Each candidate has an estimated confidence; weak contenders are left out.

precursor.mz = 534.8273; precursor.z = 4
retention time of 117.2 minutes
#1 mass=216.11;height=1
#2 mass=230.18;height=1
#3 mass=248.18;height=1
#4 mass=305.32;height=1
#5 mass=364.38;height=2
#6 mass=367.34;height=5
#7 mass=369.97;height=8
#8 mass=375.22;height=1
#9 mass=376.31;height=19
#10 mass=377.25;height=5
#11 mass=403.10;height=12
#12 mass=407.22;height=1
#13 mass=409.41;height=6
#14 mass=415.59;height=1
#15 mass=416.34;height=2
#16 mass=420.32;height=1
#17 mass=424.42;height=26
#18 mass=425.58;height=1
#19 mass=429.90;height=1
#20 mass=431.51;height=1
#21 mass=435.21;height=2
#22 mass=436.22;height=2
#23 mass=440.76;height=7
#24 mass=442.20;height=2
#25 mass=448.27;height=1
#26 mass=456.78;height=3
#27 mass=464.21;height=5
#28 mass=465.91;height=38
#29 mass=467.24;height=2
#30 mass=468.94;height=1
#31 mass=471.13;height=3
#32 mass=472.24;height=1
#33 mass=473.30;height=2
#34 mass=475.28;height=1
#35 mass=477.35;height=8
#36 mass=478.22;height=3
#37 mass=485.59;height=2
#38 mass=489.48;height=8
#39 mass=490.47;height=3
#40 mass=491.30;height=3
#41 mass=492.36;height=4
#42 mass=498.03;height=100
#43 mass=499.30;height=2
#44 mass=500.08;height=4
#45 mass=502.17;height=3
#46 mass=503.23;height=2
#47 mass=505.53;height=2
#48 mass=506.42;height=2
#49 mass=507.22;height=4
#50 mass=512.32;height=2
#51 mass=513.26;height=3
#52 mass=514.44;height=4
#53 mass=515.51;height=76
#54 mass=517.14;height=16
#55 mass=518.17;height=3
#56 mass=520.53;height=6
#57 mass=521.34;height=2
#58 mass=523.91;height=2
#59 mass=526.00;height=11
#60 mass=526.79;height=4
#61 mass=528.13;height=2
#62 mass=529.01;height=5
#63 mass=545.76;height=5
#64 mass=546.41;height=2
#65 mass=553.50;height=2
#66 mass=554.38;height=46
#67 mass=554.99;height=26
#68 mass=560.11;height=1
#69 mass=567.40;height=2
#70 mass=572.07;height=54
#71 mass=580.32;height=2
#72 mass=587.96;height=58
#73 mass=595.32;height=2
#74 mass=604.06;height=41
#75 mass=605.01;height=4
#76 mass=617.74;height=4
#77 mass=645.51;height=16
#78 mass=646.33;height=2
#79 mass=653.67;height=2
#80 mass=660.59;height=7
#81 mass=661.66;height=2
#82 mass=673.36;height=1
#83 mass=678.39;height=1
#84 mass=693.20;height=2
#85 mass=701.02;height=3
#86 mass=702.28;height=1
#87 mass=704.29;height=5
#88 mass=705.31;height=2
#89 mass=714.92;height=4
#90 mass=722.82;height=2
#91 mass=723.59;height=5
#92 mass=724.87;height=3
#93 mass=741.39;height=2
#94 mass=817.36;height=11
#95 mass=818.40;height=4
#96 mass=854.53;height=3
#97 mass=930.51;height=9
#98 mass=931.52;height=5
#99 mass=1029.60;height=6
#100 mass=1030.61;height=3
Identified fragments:
376.31  y1
424.42  y3++
498.03  y4++
554.38  y5++
604.06  y6++
403.10  y6+++
660.59  y7++
704.29  b4
817.36  b5
930.51  b6
465.91  b6++
1029.60  b7
515.51  b7++
572.07  b8++
645.51  b9++
377.25  y1 iso1
705.31  b4 iso1
818.40  b5 iso1
931.52  b6 iso1
1030.61  b7 iso1
Proposed peptide: [TMT6plex]-SEEELLVIFNK[TMT6plex]K[TMT6plex]
Estimated confidence: 0.99
Theoretical neutral mass: 2135.2810 Da; Error: -0.4 ppm; Share of listed intensity explained: 60%; Bond coverage: 7 of 11; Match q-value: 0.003; Protein's organism: Homo sapiens; Observed mass: 2135.280 Da

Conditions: The sample analysed here came from Homo sapiens. Experimental condition: fraction: 17. Protease used: trypsin. Precursors were fragmented using CID; instrument: Orbitrap Fusion Lumos. Fragments were measured at unit resolution, so match them within 0.5 m/z.